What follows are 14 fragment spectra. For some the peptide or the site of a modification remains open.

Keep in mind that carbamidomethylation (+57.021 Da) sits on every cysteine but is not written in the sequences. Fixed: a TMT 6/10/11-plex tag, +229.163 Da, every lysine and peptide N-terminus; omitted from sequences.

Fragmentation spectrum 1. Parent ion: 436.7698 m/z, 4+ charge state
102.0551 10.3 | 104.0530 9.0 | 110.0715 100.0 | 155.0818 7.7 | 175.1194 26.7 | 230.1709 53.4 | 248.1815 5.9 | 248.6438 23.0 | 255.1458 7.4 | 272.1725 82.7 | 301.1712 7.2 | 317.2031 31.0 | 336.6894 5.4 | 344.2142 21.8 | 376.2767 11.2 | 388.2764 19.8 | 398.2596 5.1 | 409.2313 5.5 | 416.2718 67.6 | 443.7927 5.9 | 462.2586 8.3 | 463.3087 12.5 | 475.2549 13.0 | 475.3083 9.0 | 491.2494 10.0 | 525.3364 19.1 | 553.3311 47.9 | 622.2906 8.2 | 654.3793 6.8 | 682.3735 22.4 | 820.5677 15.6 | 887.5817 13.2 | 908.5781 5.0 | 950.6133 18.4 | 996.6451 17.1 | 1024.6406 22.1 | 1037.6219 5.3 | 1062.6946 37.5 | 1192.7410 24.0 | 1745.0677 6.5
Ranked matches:
  SVHELEKSK (prob. 99%)
Measured neutral mass: 1743.050 Da
What each peak is: 376.28: y1, 463.31: y2, 820.57: y3, 475.31: y4++, 1062.69: y5, 317.20: b1, 416.27: b2, 553.33: b3, 682.37: b4, 398.26: b2-H2O, 388.28: a2, 525.34: a3, 654.38: a4, 102.06: imm E, 110.07: imm H, 230.17: cleaved tag

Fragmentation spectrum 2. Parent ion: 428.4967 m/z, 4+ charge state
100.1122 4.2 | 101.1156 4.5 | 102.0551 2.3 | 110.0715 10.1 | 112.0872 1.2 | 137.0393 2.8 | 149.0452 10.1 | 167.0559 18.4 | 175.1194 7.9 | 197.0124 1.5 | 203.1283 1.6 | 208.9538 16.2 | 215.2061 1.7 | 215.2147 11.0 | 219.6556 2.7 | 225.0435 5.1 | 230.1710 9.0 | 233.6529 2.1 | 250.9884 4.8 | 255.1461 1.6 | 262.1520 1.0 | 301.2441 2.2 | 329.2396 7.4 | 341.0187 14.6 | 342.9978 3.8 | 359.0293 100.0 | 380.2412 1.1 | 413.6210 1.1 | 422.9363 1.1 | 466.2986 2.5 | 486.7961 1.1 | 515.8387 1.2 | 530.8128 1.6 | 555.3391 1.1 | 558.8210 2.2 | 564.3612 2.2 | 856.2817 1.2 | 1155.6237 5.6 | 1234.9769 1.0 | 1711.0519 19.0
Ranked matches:
  VHEGSQKSQPR (prob. 90%)
Measured neutral mass: 1709.958 Da
What each peak is: 175.12: y1, 486.80: y6++, 558.82: y8++, 329.24: b1, 466.30: b2, 233.65: b2++, 255.15: y2-NH3, 301.24: a1, 102.06: imm E, 110.07: imm H, 112.09: imm R-NH3, 230.17: cleaved tag

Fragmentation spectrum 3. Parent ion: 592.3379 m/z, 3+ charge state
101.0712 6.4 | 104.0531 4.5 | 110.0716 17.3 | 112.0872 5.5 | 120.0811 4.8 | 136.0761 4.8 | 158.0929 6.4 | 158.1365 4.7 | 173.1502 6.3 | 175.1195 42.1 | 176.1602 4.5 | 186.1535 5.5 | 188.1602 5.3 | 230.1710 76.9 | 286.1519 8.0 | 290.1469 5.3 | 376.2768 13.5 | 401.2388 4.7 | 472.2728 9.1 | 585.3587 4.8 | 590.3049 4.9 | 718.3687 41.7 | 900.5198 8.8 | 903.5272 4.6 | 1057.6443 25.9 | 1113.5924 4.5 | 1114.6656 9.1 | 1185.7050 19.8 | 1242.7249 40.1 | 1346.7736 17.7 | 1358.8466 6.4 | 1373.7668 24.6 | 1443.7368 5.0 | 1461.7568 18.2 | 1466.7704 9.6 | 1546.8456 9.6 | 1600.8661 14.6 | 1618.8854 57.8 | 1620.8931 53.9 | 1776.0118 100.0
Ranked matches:
  GGGALKDGAGMVQR (prob. 99%)
Measured neutral mass: 1773.992 Da
What each peak is: 175.12: y1, 590.30: y5, 718.37: y7, 401.24: b3, 472.27: b4, 585.36: b5, 1057.64: b7, 1114.67: b8, 1185.71: b9, 1242.72: b10, 1373.77: b11, 158.09: y1-NH3, 286.15: y2-NH3, 101.07: imm Q, 104.05: imm M, 112.09: imm R-NH3, 230.17: cleaved tag

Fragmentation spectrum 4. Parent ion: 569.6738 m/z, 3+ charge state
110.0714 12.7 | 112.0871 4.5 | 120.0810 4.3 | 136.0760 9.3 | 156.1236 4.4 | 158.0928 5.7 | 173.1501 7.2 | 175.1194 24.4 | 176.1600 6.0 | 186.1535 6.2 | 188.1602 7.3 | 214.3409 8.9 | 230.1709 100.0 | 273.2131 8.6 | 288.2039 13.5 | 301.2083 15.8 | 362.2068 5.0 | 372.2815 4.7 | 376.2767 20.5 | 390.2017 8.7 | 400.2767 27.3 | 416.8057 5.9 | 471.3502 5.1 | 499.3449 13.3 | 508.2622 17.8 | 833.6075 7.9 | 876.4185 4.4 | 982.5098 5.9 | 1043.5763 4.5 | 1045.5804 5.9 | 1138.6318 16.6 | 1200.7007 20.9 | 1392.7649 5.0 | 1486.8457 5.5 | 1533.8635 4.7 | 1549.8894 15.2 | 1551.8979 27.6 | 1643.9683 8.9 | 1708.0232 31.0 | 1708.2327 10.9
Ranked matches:
  CLQEDVKK (prob. 70%)
  AVVMDLLRQYLR picked at isotope +1 (prob. 10%)
  anything else (prob. 20%)
Another sequence also explains some of the peaks.
Measured neutral mass: 1706.000 Da
What each peak is for the first candidate: 376.28: y1, 416.81: y3++, 390.20: b1, 362.21: a1, 230.17: cleaved tag

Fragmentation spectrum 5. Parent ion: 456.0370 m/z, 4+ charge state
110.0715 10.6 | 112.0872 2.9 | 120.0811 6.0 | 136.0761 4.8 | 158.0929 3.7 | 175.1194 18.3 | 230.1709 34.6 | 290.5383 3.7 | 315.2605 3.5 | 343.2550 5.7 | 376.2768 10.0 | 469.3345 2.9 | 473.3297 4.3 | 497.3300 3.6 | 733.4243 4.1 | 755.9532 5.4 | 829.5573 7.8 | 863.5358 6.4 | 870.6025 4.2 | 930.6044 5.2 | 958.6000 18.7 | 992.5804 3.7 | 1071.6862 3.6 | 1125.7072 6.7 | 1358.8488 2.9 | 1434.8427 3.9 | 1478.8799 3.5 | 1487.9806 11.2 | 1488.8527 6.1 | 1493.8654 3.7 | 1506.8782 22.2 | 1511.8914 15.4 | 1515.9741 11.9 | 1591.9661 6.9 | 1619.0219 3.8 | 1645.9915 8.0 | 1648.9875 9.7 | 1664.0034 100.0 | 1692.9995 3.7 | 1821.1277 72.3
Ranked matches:
  LKEEISKMR (prob. 99%)
Measured neutral mass: 1820.119 Da
What each peak is: 175.12: y1, 863.54: y5, 992.58: y6, 1478.88: y8, 343.26: b1, 829.56: b3, 958.60: b4, 1071.69: b5, 1515.97: b7, 158.09: y1-NH3, 733.42: y4-NH3, 315.26: a1, 930.60: a4, 1487.98: a7, 1821.13: prec, 112.09: imm R-NH3, 230.17: cleaved tag

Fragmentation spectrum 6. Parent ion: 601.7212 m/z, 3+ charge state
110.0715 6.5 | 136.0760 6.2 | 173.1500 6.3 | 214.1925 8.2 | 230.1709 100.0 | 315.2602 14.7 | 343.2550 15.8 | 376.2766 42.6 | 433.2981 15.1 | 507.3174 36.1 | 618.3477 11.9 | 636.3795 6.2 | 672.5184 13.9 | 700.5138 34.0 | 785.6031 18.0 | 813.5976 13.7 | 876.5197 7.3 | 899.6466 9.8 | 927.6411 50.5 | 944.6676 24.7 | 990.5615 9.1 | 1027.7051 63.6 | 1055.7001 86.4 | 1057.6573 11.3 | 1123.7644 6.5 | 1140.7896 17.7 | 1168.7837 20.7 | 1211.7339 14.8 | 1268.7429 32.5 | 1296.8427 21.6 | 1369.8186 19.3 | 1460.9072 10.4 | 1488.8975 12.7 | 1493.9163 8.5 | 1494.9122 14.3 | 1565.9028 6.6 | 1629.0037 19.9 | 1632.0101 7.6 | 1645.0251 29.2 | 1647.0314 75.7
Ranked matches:
  IKINQIQMK (prob. 99%)
Measured neutral mass: 1802.142 Da
What each peak is: 376.28: y1, 507.32: y2, 876.52: y5, 990.56: y6, 1460.91: y8, 343.26: b1, 700.51: b2, 813.60: b3, 927.64: b4, 1055.70: b5, 1168.78: b6, 1296.84: b7, 618.35: y3-NH3, 315.26: a1, 672.52: a2, 785.60: a3, 899.65: a4, 1027.71: a5, 1140.79: a6, 230.17: cleaved tag

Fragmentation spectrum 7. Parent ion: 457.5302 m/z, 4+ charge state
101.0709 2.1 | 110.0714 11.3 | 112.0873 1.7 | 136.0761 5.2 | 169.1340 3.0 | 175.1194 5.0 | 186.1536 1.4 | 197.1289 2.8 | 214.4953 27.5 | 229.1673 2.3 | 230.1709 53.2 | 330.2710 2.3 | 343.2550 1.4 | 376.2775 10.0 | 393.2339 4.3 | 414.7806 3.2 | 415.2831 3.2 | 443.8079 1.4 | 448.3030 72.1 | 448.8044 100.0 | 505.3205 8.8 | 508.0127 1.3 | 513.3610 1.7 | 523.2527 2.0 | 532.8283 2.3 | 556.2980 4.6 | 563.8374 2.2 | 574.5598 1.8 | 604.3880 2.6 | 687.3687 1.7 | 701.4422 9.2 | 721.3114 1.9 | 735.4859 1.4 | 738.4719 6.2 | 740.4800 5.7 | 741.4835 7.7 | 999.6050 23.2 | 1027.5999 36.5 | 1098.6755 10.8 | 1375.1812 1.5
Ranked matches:
  YYNKVPVEK (prob. 99%)
Measured neutral mass: 1826.092 Da
What each peak is: 376.28: y1, 505.32: y2, 604.39: y3, 701.44: y4, 393.23: b1, 556.30: b2, 1027.60: b4, 563.84: b5++, 999.61: a4, 136.08: imm Y, 230.17: cleaved tag

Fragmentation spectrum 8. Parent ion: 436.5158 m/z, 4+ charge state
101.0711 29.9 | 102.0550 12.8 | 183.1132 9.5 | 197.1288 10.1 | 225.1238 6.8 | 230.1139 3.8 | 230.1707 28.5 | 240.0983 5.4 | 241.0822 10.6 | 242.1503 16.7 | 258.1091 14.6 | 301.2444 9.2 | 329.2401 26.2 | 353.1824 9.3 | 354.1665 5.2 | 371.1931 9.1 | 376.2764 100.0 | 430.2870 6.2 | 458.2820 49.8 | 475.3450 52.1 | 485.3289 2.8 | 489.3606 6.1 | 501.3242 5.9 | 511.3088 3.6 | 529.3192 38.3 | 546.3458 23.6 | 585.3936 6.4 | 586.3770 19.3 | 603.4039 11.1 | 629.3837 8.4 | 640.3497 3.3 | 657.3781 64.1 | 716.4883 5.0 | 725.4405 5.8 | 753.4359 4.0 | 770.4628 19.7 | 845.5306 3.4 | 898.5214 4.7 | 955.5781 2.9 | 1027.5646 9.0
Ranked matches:
  VEAQLQELQVK (prob. 99%)
Measured neutral mass: 1742.034 Da
What each peak is: 376.28: y1, 475.35: y2, 603.40: y3, 716.49: y4, 845.53: y5, 329.24: b1, 458.28: b2, 529.32: b3, 657.38: b4, 770.46: b5, 898.52: b6, 1027.56: b7, 585.39: y3-H2O, 586.38: y3-NH3, 955.58: y6-H2O, 511.31: b3-H2O, 640.35: b4-NH3, 753.44: b5-NH3, 301.24: a1, 430.29: a2, 501.32: a3, 629.38: a4, 230.11: int(QE-CO), 240.10: int(QE-H2O), 242.15: int(QL), 258.11: int(QE), 353.18: int(LQE-H2O), 371.19: int(LQE), 101.07: imm Q, 102.06: imm E, 230.17: cleaved tag

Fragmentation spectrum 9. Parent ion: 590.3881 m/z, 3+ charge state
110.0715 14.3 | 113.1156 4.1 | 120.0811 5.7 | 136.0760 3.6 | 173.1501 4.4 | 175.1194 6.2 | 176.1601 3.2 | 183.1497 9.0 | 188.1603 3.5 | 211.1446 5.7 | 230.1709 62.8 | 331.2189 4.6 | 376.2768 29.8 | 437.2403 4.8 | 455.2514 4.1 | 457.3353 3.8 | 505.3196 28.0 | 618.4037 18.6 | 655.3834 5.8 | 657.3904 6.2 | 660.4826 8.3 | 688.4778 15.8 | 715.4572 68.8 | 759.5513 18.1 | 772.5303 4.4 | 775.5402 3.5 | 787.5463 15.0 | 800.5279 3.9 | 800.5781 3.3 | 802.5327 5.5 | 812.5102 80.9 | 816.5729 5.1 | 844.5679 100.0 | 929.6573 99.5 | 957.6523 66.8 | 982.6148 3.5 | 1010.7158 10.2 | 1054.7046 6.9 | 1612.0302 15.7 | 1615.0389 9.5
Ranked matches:
  TKVGLPPLEK (prob. 99%)
Measured neutral mass: 1768.142 Da
What each peak is: 376.28: y1, 505.32: y2, 618.40: y3, 715.46: y4, 812.51: y5, 982.61: y7, 331.22: b1, 688.48: b2, 787.55: b3, 844.57: b4, 957.65: b5, 1054.70: b6, 660.48: a2, 759.55: a3, 816.57: a4, 929.66: a5, 183.15: int(LP-CO), 211.14: int(LP), 437.24: int(PPLE), 457.34: int(KV), 230.17: cleaved tag

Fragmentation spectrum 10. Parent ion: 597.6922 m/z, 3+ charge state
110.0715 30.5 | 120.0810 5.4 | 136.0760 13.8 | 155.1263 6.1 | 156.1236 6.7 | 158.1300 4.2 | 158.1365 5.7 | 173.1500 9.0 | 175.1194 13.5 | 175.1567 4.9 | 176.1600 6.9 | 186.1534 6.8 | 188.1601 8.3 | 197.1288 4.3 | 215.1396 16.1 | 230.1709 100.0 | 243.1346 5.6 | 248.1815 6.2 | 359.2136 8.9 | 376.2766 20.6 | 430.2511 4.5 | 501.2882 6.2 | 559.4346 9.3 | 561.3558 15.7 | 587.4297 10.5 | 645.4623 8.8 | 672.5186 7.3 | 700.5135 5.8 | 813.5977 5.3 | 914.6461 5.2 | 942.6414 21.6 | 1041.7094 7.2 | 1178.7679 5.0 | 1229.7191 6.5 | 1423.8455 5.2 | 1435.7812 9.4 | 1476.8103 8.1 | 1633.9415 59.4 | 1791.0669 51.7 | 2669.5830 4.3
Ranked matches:
  EAALKEEWK (prob. 90%)
Measured neutral mass: 1790.055 Da
What each peak is: 376.28: y1, 359.21: b1, 430.25: b2, 501.29: b3, 1229.72: b7, 1791.07: prec, 230.17: cleaved tag

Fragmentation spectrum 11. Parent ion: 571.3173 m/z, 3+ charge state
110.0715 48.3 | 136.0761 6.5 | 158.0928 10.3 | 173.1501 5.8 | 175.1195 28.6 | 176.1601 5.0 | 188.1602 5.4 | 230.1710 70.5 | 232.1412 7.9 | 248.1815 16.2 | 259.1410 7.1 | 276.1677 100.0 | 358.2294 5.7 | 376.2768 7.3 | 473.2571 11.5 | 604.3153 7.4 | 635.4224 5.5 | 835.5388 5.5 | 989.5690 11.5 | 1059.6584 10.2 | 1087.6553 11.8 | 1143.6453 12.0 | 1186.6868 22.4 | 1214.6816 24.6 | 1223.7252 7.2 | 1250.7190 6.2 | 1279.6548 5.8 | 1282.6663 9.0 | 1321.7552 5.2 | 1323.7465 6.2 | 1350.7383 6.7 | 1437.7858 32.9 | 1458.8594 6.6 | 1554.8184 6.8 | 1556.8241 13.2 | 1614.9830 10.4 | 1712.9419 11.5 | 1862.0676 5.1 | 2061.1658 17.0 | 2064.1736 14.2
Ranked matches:
  QDSKGLYADTR (prob. 99%)
Measured neutral mass: 1710.930 Da
What each peak is: 175.12: y1, 276.17: y2, 358.23: b1, 473.26: b2, 1087.66: b6, 1250.72: b7, 1321.76: b8, 158.09: y1-NH3, 259.14: y2-NH3, 1059.66: a6, 136.08: imm Y, 230.17: cleaved tag

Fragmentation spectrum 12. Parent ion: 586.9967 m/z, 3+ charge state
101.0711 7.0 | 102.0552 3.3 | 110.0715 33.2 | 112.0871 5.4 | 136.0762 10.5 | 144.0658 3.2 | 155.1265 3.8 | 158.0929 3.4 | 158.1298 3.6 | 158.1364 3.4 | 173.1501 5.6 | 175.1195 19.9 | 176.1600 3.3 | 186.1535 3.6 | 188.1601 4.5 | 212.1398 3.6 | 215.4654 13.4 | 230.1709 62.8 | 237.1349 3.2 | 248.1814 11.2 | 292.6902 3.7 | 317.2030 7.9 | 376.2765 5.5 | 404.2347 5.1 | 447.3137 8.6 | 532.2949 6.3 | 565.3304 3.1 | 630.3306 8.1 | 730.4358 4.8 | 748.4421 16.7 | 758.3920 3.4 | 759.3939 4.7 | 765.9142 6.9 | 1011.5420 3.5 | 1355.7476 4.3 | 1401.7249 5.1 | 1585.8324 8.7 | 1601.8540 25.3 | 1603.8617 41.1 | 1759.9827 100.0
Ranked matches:
  SSPEQPRPSTSK (prob. 90%)
Measured neutral mass: 1757.968 Da
What each peak is: 376.28: y1, 748.44: y5, 565.33: y8++, 1355.75: y10, 317.20: b1, 404.23: b2, 630.33: b4, 758.39: b5, 1011.54: b7, 730.44: y5-H2O, 101.07: imm Q, 102.06: imm E, 112.09: imm R-NH3, 230.17: cleaved tag

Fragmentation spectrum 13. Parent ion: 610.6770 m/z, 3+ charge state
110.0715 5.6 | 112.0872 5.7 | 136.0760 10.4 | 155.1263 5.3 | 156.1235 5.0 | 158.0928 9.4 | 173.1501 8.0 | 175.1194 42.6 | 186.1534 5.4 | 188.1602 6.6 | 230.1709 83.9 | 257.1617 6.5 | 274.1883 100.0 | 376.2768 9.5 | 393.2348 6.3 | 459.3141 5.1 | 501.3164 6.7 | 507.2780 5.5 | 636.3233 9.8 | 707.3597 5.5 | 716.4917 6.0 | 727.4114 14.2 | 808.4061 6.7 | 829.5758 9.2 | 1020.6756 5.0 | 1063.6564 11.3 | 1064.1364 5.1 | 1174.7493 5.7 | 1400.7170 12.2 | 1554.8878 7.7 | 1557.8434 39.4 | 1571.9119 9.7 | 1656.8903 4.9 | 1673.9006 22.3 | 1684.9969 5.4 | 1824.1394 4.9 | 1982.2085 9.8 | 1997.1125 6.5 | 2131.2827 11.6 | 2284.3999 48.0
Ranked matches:
  YNEATLYKDVR (prob. 99%)
Measured neutral mass: 1829.009 Da
What each peak is: 175.12: y1, 274.19: y2, 393.23: b1, 507.28: b2, 636.32: b3, 707.36: b4, 808.41: b5, 158.09: y1-NH3, 257.16: y2-NH3, 112.09: imm R-NH3, 136.08: imm Y, 230.17: cleaved tag

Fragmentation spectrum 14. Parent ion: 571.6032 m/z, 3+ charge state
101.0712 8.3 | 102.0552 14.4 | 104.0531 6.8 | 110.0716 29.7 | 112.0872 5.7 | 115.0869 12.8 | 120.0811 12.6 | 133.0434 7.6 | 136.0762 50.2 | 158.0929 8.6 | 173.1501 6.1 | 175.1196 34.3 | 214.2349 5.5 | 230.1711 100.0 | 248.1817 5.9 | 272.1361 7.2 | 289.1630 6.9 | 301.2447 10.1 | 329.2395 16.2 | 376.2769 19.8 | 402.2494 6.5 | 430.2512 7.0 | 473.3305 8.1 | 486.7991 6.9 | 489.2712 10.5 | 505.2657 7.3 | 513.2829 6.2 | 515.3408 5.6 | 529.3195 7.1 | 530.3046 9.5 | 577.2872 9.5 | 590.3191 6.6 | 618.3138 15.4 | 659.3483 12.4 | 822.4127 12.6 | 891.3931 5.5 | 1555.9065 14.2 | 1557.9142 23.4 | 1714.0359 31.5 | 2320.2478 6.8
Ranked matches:
  EAM[Oxidation]IQCSLEACR (prob. 90%)
Measured neutral mass: 1711.788 Da
What each peak is: 175.12: y1, 430.25: b2, 577.29: b3, 158.09: y1-NH3, 402.25: a2, 101.07: imm Q, 102.06: imm E, 104.05: imm M, 112.09: imm R-NH3, 133.04: imm C(cam), 230.17: cleaved tag

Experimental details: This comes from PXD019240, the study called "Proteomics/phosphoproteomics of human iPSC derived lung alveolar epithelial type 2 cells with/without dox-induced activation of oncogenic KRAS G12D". Species sampled: Homo sapiens. Protease: trypsin. Analysis was carried out on Q Exactive HF-X. Fragment m/z values are singly charged equivalents where a charge could be assigned, and as recorded otherwise.